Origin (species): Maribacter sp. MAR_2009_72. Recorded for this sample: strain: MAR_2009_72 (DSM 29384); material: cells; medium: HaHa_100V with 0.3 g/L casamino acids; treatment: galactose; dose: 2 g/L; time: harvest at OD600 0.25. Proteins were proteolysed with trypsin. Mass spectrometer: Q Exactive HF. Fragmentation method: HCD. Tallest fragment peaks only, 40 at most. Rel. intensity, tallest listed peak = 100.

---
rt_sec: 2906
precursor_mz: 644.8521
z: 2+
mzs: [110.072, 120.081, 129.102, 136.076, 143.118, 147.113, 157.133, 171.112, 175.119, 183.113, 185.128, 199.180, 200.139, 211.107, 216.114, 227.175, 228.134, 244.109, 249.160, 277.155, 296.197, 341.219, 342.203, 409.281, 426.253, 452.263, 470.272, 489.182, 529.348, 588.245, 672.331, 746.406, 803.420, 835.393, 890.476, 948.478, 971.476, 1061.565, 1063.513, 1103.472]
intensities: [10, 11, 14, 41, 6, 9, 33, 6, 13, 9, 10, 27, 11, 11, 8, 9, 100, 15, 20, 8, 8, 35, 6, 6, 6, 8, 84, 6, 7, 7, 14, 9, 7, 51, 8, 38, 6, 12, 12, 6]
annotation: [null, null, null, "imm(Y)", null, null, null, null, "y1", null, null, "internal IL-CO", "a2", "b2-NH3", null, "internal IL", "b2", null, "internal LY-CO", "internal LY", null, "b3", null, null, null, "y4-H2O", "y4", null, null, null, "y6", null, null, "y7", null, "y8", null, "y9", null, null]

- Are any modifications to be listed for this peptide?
  Negative.

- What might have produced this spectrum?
  1) LNILYSDPTPR: very likely, 90%

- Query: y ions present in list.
  y1, y4, y6, y7, y8 and y9.

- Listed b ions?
  b2 and b3.